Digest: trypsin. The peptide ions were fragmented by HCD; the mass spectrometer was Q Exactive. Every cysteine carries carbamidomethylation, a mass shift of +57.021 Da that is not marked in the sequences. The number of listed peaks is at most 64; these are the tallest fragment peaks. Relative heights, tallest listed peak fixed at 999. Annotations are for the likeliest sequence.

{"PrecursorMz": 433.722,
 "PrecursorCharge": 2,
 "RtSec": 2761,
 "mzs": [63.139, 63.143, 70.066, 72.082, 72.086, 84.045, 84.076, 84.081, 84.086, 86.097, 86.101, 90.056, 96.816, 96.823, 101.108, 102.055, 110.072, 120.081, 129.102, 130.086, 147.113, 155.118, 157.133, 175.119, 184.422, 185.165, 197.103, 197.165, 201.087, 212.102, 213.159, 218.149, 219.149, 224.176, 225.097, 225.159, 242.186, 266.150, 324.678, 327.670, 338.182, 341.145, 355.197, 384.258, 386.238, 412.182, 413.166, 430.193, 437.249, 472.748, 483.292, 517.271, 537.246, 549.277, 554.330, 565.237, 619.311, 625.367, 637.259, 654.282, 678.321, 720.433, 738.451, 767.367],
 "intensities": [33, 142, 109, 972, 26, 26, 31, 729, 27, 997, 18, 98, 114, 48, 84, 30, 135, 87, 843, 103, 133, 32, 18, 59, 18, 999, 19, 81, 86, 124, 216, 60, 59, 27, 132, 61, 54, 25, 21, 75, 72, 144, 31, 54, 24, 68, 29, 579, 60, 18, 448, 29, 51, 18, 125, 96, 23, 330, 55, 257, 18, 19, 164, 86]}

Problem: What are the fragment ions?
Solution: 90.056 (y1), 430.193 (y4), 654.282 (y6), 767.367 (y7), 213.159 (b2), 437.249 (b4), 324.678 (b6^2), 201.087 (y2-18), 412.182 (y4-18), 413.166 (y4-17), 637.259 (y6-17), 185.165 (a2), 197.103 (internal SH-28), 212.102 (internal PN), 225.097 (internal SH), 338.182 (internal ISH), 341.145 (internal PNE), 70.066 (immonium P), 72.082 (immonium V), 84.045 (immonium E-18), 86.097 (immonium L/I), 102.055 (immonium E), 110.072 (immonium H)

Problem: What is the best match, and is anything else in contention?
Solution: VISHPNEA [98%]
Probably co-isolated: KLAAPPAAK/2 at m/z 433.78, with 147.113 (y1), 218.149 (y2), 242.186 (b2), 384.258 (b4), 386.238 (y4), 483.292 (y5), 554.330 (y6), 625.367 (y7), 738.451 (y8)